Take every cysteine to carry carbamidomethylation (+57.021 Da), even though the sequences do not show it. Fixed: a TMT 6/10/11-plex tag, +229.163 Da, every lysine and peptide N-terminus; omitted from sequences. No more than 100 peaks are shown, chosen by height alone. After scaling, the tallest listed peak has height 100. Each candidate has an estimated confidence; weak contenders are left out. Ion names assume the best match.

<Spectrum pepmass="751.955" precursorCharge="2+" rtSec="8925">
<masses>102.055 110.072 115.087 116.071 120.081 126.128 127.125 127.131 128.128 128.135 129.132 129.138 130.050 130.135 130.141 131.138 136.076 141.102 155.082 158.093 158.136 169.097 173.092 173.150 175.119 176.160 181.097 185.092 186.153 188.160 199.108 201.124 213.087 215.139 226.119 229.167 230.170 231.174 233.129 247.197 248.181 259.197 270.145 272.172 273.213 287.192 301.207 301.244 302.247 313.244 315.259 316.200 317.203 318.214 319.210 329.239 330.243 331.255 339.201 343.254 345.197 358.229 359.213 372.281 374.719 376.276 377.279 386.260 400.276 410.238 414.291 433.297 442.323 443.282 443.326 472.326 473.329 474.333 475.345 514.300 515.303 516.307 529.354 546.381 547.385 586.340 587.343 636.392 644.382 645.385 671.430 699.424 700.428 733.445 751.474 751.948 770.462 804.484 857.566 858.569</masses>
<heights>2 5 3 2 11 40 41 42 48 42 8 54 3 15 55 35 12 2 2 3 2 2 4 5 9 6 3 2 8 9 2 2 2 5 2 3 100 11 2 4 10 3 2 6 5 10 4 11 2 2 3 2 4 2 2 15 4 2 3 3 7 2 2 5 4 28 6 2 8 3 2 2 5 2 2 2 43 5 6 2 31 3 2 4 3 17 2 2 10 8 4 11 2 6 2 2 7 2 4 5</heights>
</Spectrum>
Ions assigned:
  376.276 y1 +K
  473.329 y2 +P
  636.392 y3 +Y
  733.445 y4 +P
  804.484 y5 +A
  287.192 b1 +G
  400.276 b2 +L
  515.303 b3 +D
  586.340 b4 +A
  699.424 b5 +L
  770.462 b6 +A
  259.197 a1
  372.281 a2
  671.430 a5
  136.076 imm(Y)
  230.170 whole tag
  126.128 tag reporter
  127.125 tag reporter
  127.131 tag reporter
  128.128 tag reporter
  128.135 tag reporter
  129.132 tag reporter
  129.138 tag reporter
  130.135 tag reporter
  130.141 tag reporter
  131.138 tag reporter
  231.174 whole tag iso1
  377.279 y1 iso1
  474.333 y2 iso1
  516.307 b3 iso1
  587.343 b4 iso1
  700.428 b5 iso1
Call: GLDALAPYPK
Reliability: confident, 99%
Modifications: only the fixed ones | Molecular formula: C65[13C]8H117N13[15N]2O18 | Theoretical neutral mass: 1501.8910 Da | Matched intensity: 73% | Bonds covered: 9 of 9 | Protein match: GST C-terminal domain-containing protein (EMIHUDRAFT_456267, R1D888) | Protein's organism: Emiliania huxleyi | Neutral mass: 1501.895 Da

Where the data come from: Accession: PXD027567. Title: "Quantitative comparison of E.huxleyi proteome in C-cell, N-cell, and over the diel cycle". Origin (species): Emiliania huxleyi. The digest was prepared with trypsin. For these measurements the instrument was Q Exactive HF and fragmentation was done by HCD.